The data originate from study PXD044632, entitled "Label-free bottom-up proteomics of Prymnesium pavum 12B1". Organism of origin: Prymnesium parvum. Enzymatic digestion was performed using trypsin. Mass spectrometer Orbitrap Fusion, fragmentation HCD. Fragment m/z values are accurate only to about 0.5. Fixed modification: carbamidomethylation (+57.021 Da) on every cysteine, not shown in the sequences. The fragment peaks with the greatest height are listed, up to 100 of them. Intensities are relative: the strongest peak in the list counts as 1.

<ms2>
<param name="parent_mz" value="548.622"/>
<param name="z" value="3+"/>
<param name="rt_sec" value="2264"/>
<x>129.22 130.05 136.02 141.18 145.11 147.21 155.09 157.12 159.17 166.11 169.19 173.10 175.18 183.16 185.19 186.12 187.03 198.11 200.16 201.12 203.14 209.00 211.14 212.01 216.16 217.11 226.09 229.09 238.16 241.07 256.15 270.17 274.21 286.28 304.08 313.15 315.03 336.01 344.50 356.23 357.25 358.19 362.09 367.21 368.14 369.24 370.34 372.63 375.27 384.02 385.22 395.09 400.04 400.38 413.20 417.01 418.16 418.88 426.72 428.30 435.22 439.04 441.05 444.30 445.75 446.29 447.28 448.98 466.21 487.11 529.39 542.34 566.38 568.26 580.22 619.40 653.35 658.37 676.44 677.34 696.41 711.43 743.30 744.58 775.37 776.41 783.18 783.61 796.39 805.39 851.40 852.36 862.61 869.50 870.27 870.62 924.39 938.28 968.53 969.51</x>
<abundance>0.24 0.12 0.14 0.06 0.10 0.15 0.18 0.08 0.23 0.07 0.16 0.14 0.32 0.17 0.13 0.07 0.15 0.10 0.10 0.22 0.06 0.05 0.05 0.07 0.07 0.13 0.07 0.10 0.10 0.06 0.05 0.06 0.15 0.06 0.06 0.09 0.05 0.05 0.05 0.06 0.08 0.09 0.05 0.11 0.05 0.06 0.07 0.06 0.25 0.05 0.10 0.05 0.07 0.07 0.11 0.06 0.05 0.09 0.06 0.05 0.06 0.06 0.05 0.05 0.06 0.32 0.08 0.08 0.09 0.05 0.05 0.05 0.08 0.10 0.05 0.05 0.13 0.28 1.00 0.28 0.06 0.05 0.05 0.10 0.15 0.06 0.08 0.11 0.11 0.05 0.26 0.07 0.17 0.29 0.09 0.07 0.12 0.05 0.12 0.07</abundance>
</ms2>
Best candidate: GPSKPVSESVETATVR (prob. 99%)
Modified residues: none; Calculated monoisotopic mass: 1642.8526 Da; Share of listed intensity explained: 40%; Backbone bonds with an ion: 11 of 15; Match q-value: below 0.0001; Protein: Spermatogenesis-associated protein 4 (AB1Y20_013599, A0AB34II94); Observed mass: 1642.844 Da; Order taken from the database: G1-P2, S3-K4, P5-V6, E11-T12
Marked peaks:
mz,ion
155.09,b2
157.12,y1-H2O
175.18,y1
274.21,y2
357.25,y3-H2O
358.19,y3-NH3
370.34,b4
375.27,y3
428.30,y4-H2O
435.22,b9++
446.29,y4
447.28,y4 iso1
566.38,b6
653.35,b7
658.37,y6-H2O
676.44,y6
677.34,y6 iso1
775.37,y7
776.41,y7 iso1
862.61,y8
869.50,b9
968.53,b10
969.51,b10 iso1